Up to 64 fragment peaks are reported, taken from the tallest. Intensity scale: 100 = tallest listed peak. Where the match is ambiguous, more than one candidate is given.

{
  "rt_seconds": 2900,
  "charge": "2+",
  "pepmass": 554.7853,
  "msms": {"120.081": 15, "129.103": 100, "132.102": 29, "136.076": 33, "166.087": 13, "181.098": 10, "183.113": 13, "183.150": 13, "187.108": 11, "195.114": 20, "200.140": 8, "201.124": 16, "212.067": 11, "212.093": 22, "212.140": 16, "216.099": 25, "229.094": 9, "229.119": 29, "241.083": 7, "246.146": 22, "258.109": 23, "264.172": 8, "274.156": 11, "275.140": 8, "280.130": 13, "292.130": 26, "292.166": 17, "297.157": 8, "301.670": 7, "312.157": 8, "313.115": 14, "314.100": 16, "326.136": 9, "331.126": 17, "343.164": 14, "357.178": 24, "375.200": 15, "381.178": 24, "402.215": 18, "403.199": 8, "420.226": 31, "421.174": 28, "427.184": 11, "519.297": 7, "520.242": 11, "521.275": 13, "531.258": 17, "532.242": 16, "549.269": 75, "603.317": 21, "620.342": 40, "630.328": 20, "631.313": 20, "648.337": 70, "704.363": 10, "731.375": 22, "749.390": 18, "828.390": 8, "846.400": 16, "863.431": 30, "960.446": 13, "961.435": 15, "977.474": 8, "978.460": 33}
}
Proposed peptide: KYQEVTNNL [almost certain]
Modifications: none | Error: +0.0 ppm | Bonds covered: 7 of 8 | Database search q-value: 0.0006 | Protein match: Caprin-1 (CAPRIN1, Q14444) | Position in protein: 98-106 | Taxon: Homo sapiens | Precursor neutral mass: 1107.556 Da | Order taken from the database: K1-Y2
Assignments:
132.102 y1
246.146 y2
292.166 b2
420.226 b3
549.269 b4
275.140 b4(2+)
648.337 b5
749.390 b6
375.200 b6(2+)
863.431 b7
977.474 b8
229.119 y2-17
343.164 y3-17
274.156 b2-18
402.215 b3-18
403.199 b3-17
531.258 b4-18
532.242 b4-17
630.328 b5-18
631.313 b5-17
731.375 b6-18
846.400 b7-17
960.446 b8-17
264.172 a2
521.275 a4
620.342 a5
183.113 VT-18 internal
201.124 VT internal
216.099 TN internal
229.094 NN internal
258.109 QE internal
292.130 YQ internal
357.178 QEV internal
421.174 YQE internal
520.242 YQEV internal
136.076 Y immonium

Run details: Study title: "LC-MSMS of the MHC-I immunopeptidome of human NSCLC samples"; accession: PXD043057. Material from Homo sapiens was analysed. Sample details: material: lung tumor tissue; clinical group: non-small cell lung carcinoma; extract: MHC class I immunoprecipitation (W6/32), eluted peptides. Was there a digestion step? No, the peptides were measured without protease treatment. Instrument = orbitrap.